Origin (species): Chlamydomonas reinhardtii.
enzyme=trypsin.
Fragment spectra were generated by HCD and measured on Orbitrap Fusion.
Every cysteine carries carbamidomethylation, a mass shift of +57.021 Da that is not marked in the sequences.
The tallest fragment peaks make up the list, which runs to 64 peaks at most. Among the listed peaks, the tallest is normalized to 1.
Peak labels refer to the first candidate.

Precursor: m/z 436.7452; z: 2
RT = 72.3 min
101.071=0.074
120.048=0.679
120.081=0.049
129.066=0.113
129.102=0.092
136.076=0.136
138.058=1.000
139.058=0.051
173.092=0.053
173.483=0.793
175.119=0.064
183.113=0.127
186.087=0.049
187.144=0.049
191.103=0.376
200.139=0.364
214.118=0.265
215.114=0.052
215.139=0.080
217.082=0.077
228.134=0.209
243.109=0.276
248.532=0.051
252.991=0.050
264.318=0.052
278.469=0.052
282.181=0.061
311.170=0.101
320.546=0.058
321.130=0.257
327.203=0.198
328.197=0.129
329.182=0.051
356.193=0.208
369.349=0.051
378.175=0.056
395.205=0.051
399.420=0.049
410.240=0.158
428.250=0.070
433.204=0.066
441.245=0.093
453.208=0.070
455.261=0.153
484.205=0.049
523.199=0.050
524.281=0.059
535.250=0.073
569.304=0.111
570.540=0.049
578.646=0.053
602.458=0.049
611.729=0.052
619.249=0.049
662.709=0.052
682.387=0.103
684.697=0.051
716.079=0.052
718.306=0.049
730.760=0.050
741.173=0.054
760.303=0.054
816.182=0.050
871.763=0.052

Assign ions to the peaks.
191.10: y2 +TA, 129.07: b2 +GA, 243.11: b3 +N, 356.19: b4 +I, 455.26: b5 +V, 569.30: b6 +N, 682.39: b7 +I, 173.09: y2-H2O, 101.07: a2, 215.11: a3, 328.20: a4

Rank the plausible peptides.
1. GANIVNITA - 99%

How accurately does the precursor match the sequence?
Theoretical m/z = 436.7454, thus error = -0.6 ppm.

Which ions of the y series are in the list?
y2.

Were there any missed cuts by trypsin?
It has none.

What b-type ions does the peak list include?
b2, b3, b4, b5, b6 and b7.